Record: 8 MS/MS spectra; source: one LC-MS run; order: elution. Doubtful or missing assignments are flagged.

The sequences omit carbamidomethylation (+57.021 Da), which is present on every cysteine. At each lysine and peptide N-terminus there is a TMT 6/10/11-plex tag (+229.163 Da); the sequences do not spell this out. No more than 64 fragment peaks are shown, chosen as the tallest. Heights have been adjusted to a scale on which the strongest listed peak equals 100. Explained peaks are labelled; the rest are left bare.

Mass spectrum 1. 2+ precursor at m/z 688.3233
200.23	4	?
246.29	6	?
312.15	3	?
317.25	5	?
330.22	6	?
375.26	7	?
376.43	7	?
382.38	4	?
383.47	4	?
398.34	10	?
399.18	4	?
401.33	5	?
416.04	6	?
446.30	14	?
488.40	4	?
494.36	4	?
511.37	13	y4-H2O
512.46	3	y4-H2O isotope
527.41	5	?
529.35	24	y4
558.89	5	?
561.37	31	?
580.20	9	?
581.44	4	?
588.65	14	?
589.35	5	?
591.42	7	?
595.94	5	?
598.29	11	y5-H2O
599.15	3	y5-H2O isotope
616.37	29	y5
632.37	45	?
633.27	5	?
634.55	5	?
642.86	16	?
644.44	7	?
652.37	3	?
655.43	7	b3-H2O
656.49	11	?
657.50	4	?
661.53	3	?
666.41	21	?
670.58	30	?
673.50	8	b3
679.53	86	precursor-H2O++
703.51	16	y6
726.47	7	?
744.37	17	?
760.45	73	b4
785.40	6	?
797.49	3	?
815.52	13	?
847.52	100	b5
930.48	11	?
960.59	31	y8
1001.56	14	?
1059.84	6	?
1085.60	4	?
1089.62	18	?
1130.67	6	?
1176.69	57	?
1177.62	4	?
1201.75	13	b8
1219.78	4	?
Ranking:
1. WCPSSPCPR (0.85)
Bonds covered: 5 of 8; Residues the ladder does not order: C2-P3, P6-P8

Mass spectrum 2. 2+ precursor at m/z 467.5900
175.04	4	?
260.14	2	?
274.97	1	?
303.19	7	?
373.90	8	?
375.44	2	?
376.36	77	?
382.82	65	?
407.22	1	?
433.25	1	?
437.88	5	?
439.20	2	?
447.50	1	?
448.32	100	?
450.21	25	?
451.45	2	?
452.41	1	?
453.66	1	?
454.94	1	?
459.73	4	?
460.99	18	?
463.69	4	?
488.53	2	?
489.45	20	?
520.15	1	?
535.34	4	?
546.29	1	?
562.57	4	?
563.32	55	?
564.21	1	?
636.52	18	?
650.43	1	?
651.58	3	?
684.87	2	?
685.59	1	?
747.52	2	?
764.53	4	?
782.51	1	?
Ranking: unassigned

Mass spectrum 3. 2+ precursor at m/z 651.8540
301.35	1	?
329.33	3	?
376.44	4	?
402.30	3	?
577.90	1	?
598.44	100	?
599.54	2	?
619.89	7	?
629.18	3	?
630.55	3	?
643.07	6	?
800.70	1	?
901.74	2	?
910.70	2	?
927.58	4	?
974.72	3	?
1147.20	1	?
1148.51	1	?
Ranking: no reliable match

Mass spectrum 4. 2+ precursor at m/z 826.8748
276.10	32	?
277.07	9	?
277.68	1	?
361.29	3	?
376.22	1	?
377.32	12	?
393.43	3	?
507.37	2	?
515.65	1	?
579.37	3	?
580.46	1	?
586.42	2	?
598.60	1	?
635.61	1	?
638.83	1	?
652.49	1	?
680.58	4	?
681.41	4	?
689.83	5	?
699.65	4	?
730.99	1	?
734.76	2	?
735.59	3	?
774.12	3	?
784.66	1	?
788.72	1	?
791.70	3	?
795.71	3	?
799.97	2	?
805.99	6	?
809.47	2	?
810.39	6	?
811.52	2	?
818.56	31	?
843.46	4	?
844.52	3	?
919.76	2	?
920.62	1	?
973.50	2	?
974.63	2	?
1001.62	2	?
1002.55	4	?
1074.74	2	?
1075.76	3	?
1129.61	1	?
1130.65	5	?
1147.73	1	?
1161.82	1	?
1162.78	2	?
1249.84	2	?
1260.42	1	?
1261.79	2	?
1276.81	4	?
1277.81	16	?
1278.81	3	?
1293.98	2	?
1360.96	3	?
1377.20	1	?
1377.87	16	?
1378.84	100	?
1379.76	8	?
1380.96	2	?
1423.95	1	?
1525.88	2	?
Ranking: unknown

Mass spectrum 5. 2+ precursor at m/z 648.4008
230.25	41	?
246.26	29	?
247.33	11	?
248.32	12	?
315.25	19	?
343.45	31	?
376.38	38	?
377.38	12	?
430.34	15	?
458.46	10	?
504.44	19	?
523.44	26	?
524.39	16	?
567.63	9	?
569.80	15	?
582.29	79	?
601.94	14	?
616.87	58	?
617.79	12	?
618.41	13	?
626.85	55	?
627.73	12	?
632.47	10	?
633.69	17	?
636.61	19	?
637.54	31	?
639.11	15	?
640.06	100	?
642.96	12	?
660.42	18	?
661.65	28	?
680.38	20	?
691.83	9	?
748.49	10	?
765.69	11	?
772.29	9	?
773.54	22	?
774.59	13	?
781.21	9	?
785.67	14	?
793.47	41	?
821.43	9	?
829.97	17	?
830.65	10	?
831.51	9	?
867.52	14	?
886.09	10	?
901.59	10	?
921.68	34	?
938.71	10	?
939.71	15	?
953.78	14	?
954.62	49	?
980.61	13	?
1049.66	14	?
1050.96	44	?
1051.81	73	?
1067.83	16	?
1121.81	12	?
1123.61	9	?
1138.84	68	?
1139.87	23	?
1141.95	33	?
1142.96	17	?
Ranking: no confident match

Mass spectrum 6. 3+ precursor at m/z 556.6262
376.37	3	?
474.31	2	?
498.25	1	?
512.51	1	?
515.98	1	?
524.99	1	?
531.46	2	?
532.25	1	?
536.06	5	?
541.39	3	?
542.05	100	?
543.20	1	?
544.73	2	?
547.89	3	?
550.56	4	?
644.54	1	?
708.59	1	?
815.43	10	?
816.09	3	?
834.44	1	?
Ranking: unassigned

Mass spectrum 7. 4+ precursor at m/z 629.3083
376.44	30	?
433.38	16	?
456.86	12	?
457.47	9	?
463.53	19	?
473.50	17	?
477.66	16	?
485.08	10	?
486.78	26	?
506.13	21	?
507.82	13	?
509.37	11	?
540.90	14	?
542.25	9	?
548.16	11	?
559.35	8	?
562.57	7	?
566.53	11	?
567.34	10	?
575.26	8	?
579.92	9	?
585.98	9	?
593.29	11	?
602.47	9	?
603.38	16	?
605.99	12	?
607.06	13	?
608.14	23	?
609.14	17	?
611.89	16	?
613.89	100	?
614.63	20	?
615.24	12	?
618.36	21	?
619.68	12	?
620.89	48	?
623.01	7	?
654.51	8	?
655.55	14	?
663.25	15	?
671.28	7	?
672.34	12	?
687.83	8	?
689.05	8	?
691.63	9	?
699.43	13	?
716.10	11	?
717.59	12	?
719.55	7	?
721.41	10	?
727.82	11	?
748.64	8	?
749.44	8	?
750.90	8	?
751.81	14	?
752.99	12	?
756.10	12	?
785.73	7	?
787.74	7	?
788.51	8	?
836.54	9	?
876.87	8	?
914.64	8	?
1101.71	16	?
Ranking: unidentified

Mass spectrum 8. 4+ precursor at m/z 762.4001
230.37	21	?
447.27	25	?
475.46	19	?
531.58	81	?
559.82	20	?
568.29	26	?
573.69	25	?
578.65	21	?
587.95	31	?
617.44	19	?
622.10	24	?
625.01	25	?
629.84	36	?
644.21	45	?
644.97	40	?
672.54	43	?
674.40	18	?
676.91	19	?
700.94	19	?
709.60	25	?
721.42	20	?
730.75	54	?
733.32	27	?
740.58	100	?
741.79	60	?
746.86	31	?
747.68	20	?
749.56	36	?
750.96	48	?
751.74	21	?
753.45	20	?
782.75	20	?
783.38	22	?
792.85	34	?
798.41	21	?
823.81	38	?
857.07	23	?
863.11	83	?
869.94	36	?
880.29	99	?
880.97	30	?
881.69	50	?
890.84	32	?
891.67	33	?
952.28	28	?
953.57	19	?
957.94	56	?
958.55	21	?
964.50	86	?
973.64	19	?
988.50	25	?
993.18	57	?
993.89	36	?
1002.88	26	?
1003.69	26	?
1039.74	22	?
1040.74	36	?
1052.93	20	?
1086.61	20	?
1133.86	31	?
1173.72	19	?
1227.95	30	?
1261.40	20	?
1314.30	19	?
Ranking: unidentified

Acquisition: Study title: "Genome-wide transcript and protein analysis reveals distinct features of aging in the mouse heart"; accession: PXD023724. The sample was obtained from Mus musculus. Cross-sectional aging study of hearts from genetically diverse Diversity Outbred mice at 6, 12 and 18 months of age, combining transcriptome and TMT proteome data to find age-related changes and genetic loci modulating them. Ten mice of mixed age and sex were labelled per TMT 10-plex batch, and each batch was fractionated. Experimental condition: strain: Diversity Outbred; material: heart; mixed in run: 10 mice of ages 6, 12 and 18 months, both sexes. The digestion used trypsin. Instrument used: Orbitrap Fusion. Fragmentation used: CID. Fragment m/z values are accurate only to about 0.5.